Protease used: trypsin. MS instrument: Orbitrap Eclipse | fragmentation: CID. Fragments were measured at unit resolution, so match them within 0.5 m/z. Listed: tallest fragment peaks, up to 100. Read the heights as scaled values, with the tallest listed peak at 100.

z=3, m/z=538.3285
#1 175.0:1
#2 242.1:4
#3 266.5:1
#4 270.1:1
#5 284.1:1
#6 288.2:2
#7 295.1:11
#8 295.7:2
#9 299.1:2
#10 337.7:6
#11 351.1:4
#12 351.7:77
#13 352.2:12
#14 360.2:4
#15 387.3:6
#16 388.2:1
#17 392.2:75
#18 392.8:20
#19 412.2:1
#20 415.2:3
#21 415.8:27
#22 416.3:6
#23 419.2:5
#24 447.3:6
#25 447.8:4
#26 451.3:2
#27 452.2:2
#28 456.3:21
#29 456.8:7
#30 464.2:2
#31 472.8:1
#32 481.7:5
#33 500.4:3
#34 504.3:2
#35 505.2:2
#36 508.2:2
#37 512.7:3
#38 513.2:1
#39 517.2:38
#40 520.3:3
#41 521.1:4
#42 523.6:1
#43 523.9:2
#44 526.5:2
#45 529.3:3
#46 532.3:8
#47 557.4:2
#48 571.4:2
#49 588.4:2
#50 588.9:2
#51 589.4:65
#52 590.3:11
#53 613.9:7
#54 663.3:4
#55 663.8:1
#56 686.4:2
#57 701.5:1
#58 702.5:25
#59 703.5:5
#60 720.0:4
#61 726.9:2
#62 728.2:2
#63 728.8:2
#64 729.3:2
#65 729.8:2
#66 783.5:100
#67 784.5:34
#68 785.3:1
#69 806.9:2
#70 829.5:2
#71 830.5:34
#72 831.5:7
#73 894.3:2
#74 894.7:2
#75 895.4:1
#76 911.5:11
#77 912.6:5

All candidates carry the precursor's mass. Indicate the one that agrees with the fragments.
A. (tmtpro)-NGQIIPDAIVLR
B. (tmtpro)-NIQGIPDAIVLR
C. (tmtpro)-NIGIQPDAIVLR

It's C: (tmtpro)-NIGIQPDAIVLR. Compare the matched b and y ions: 11 for A, 11 for B and 16 for C.

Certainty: firm, 99%
Interpreted peaks:
- y3, 387.3
- y4, 500.4
- y6, 686.4
- y7, 783.5
- y7^2, 392.2
- y8, 911.5
- y8^2, 456.3
- b1, 419.2
- b2, 532.3
- b3, 589.4
- b3^2, 295.1
- b4, 702.5
- b4^2, 351.7
- b5, 830.5
- b5^2, 415.8
- b9^2, 613.9
- b11^2, 720.0
- y3+i, 388.2
- b3+i, 590.3
- b4+i, 703.5
- y7+i, 784.5
- b5+i, 831.5
- y8+i, 912.6